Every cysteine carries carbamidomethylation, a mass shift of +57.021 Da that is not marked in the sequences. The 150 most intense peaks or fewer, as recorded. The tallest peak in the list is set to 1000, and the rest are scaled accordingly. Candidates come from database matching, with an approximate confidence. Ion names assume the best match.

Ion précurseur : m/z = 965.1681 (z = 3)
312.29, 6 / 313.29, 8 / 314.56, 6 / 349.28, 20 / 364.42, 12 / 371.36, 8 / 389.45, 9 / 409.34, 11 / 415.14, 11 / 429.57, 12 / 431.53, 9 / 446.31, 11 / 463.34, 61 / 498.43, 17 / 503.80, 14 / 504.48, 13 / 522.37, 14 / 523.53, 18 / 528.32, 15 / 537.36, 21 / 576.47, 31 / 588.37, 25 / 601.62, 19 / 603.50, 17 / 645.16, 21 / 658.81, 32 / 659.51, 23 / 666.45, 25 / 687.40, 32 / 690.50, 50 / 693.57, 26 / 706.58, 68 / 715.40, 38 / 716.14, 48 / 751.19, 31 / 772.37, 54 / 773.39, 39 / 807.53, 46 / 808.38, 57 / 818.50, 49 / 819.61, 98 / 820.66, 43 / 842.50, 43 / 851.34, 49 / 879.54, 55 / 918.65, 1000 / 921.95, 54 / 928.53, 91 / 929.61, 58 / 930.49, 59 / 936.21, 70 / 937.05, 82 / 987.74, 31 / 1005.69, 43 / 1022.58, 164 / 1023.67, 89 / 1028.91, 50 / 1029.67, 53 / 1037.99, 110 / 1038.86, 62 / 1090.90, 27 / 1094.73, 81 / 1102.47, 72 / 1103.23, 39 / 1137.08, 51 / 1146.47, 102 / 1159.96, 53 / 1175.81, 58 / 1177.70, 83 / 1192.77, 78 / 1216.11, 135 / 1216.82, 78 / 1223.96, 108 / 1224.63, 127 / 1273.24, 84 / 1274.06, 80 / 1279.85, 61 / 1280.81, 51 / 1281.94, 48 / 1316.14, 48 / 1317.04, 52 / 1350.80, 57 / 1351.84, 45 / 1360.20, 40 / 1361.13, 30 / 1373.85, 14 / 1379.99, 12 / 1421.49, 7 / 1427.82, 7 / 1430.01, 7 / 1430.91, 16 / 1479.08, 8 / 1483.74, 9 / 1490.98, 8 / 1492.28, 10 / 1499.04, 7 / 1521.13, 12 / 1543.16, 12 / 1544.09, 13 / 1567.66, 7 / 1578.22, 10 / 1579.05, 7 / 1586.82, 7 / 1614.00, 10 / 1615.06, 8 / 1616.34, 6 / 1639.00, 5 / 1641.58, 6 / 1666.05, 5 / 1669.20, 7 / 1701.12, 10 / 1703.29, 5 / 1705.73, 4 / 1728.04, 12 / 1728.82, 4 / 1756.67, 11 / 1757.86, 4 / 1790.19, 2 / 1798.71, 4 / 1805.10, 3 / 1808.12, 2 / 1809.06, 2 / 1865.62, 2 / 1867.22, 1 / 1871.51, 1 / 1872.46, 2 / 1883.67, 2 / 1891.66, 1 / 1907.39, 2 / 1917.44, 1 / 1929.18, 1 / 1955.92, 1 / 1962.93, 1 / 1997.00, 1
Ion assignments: y9 at 1022.58; b25^2 at 1216.11; y21^2 at 1037.99; b8 at 819.61; y9 isotope at 1023.67; b26^2 at 1273.24; y22^2 at 1094.73; y11 at 1192.77; b7 at 706.58; y4 at 463.34; y12 at 1279.85; y13 at 1350.80; b17^2 at 808.38; b24^2 at 1159.96; y12 isotope at 1280.81; y6 at 690.50; y7 at 818.50; b15^2 at 716.14; y13 isotope at 1351.84; b8 isotope at 820.66; y5 at 576.47; y3 at 349.28
Proposed peptides:
1. LPLSHSALPSQ[Deamidated]ALGGIASGLGM[Oxidation]QNLNSSR | 90%
Elemental formula: C122H205N37O42S
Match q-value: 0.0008
Protein match: Trinucleotide repeat-containing gene 6C protein (TNRC6C, Q9HCJ0)
Position in protein: 1248-1276
Protein's organism: Homo sapiens
Observed mass: 2892.482 Da
Order taken from the database: L1-A7, P9-G15, G19-L20, G21-M22, S27-R29

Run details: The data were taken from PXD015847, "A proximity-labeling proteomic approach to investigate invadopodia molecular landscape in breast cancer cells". Biological source: Homo sapiens. Experimental condition: strain: MDA-MB-231; material: cells; extract: avidin pulldown of biotinylated proteins. Digestion: trypsin. Spectra were acquired on LTQ Orbitrap Velos. Expect fragment mass errors of up to 0.5 m/z.